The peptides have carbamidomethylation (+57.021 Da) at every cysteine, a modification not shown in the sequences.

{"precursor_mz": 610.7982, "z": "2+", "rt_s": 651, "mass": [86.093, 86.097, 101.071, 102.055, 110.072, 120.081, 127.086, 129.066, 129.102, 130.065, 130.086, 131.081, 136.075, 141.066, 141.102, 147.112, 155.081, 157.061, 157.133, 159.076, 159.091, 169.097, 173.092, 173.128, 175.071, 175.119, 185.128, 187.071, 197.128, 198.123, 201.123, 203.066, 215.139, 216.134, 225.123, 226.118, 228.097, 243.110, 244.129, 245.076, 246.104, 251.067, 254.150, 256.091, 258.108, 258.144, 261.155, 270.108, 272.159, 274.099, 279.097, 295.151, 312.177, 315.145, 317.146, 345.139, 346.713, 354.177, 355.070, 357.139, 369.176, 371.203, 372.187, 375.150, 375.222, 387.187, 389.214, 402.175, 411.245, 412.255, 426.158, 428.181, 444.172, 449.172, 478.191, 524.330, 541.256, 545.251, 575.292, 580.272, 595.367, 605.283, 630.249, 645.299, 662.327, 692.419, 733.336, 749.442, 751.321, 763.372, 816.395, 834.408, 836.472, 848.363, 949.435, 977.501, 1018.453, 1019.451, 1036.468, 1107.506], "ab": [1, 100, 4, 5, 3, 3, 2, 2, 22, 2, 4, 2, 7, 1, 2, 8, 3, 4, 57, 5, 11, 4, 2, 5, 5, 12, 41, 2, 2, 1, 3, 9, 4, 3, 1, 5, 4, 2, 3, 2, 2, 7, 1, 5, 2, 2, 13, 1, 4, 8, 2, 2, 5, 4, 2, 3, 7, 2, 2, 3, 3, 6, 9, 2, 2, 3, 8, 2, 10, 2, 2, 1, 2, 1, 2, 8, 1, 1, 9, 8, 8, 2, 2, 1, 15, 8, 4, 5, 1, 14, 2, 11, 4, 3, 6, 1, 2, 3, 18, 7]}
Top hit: LASDATSWQNK
Certainty: 99%
Other possibilities: none
Molecular formula: C52H81N15O19 | Theoretical neutral mass: 1219.5833 Da | Bond coverage: 10 of 10 | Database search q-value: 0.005
Fragment assignments: 147.11 [y1+ +K], 261.16 [y2+ +N], 389.21 [y3+ +Q], 575.29 [y4+ +W], 662.33 [y5+ +S], 763.37 [y6+ +T], 834.41 [y7+ +A], 949.44 [y8+ +D], 1036.47 [y9+ +S], 1107.51 [y10+ +A], 185.13 [b2+ +LA], 272.16 [b3+ +S], 387.19 [b4+ +D], 129.10 [y1-H2O+], 130.09 [y1-NH3+], 244.13 [y2-NH3+], 371.20 [y3-H2O+], 372.19 [y3-NH3+], 645.30 [y5-NH3+], 816.40 [y7-H2O+], 1018.45 [y9-H2O+], 545.25 [y10-H2O++], 254.15 [b3-H2O+], 369.18 [b4-H2O+], 541.26 [b6-H2O+], 157.13 [a2+], 131.08 [int AS-CO], 141.07 [int AS-H2O], 155.08 [int AT-H2O], 159.08 [int AS], 173.09 [int AT], 175.07 [int SD-CO], 187.07 [int DA], 203.07 [int SD], 243.11 [int QN], 315.15 [int WQ], 345.14 [int ASDA], 375.15 [int SDAT], 402.18 [int SWQ], 86.10 [imm. L/I], 101.07 [imm. Q], 159.09 [imm. W], 1019.45 [y9-H2O+ isotope]

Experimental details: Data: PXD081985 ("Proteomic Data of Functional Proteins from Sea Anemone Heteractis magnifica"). Proteins of the sea anemone Heteractis magnifica tentacle and column were profiled by integrating transcriptome and shotgun proteomics to catalogue venom and functional protein families. This deposit holds tissue proteome runs; the tissues were compared descriptively. Experimental condition: organism: Heteractis magnifica; material: tentacle tissue. Proteolytic enzyme: trypsin. The measurements used Q Exactive as the mass spectrometer and HCD for fragmentation.